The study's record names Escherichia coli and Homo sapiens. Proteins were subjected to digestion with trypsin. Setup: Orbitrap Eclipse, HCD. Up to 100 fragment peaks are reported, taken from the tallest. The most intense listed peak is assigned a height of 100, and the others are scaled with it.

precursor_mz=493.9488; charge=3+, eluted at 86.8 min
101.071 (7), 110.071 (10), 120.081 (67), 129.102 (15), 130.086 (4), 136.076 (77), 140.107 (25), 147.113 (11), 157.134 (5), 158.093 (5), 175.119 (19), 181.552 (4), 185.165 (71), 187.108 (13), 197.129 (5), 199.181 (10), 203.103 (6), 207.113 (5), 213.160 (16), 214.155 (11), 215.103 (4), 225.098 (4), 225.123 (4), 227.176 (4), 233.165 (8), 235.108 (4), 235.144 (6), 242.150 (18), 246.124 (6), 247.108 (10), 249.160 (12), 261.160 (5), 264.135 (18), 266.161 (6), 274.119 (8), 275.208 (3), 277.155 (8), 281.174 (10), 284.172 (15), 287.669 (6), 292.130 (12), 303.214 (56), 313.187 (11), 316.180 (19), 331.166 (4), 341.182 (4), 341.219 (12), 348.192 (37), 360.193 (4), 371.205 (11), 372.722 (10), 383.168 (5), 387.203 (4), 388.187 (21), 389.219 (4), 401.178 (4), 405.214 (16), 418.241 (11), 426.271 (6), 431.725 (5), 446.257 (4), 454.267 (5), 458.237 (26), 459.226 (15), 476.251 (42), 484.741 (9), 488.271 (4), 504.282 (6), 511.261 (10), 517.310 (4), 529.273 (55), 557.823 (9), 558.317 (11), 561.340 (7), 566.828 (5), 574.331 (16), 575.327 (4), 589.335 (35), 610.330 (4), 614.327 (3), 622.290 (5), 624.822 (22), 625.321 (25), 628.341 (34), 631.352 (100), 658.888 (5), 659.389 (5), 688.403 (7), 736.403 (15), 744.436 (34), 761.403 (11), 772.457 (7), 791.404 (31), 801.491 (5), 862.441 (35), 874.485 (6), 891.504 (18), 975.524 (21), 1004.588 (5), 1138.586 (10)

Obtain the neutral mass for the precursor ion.
By the relation M = (m/z − 1.00728) × 3, M is 1478.825 Da.

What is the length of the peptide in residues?
Residues: 12.

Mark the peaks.
175.119: y1; 303.214: y2; 418.241: y3; 517.310: y4; 574.331: y5; 287.669: y5 2+; 631.352: y6; 316.180: y6 2+; 744.436: y7; 372.722: y7 2+; 891.504: y8; 446.257: y8 2+; 1004.588: y9; 566.828: y10 2+; 658.888: y11 2+; 348.192: b2; 476.251: b3; 589.335: b4; 736.403: b5; 158.093: y1-NH3; 614.327: y6-NH3; 874.485: y8-NH3; 557.823: y10-H2O 2+; 558.317: y10-NH3 2+; 331.166: b2-NH3; 458.237: b3-H2O; 459.226: b3-NH3; 360.193: b5-NH3 2+; 561.340: a4; 488.271: p-NH3 3+; 187.108: int(VD-CO); 214.155: int(QI-CO); 215.103: int(VD); 233.165: int(IF-CO); 242.150: int(QI); 261.160: int(IF); 313.187: int(K[+56.0262]Q); 389.219: int(QIF); 426.271: int(K[+56.0262]QI); 101.071: imm Q; 120.081: imm F; 136.076: imm Y; 659.389: y11 2+ isotope

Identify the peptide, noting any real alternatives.
YK[+56.0262]QIFLGGVDKR
Reliability: 0.85
Other possibilities: another sequence or form (0.15)

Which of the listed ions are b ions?
b2, b3, b4 and b5.

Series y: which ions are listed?
y1, y2, y3, y4, y5, y6, y7, y8, y9, y10 and y11.

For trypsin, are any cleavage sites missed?
1; cleavage was missed after K11.

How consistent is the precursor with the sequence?
Error 0.0 ppm vs. calculated m/z 493.9488.